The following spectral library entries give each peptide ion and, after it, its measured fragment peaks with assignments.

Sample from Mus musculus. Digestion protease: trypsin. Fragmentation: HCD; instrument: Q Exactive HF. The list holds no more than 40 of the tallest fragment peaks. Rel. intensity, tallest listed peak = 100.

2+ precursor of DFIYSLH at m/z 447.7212
120.08	64	immonium F
129.10	34	?
130.07	15	?
136.08	25	immonium Y
143.12	9	?
147.11	7	?
149.02	20	?
149.04	20	?
151.04	7	?
156.08	69	y1
159.08	8	?
159.09	21	?
167.06	12	?
169.13	7	?
170.06	11	?
175.09	10	?
175.12	16	?
197.13	15	?
201.12	14	?
215.14	10	?
216.10	9	?
217.10	6	?
217.13	7	?
219.15	7	?
225.04	7	?
233.17	6	?
235.11	68	a2
243.13	6	?
260.20	9	?
263.10	14	b2
269.16	11	y2
299.10	6	?
326.98	7	?
341.02	6	?
343.02	23	?
356.19	8	y3
359.03	20	?
361.03	100	?
519.26	12	y4
648.37	6	?
Match confidence: very high